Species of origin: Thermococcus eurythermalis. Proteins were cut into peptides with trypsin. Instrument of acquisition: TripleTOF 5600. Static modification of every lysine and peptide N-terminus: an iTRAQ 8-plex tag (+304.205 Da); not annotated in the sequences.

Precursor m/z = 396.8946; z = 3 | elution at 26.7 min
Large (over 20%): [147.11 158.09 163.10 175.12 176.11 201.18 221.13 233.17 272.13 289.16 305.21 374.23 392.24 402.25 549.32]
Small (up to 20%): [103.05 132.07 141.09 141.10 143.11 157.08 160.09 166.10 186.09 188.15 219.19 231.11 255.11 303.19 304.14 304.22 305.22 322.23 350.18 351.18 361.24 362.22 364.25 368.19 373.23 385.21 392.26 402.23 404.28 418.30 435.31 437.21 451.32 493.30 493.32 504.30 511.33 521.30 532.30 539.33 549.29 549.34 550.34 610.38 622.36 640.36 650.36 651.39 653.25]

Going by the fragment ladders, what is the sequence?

The precursor is at m/z 396.8946, its charge is 3+, and its neutral mass is 1187.662 Da.

y-ion series, C-terminus onward, starting at 19.018 (water plus a proton):
y1 175.12: +156.10 = R
y2 289.16: +114.04 = N
y3 402.25: +113.09 = L/I
y4 549.32: +147.07 = F
y5 650.36: +101.04 = T
How far from the last y ion to MH+? 538.31 = possibly A + Y, or F + S, or H + P, after taking off the terminal +304.21

Reading from the N-terminal end, the b series starts at a proton (1.007):
b1 392.24: +391.23 = S with the terminal +304.21
b3 640.36: +248.12 = possibly F + T

Joining the ladders at b 392.24 and y 650.36: 147.08 = F

The peptide in the match is SFTFLNR, at 1187.661 Da by calculation. The ladders do not distinguish L from I.

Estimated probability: 99%
Labelled peaks: y1 = 175.12 | y2 = 289.16 | y3 = 402.25 | y4 = 549.32 | y5 = 650.36 | b1 = 392.24 | b3 = 640.36 | y1-NH3 = 158.09 | y2-NH3 = 272.13 | y4-NH3 = 532.30 | b2-H2O = 521.30 | b3-H2O = 622.36 | a1 = 364.25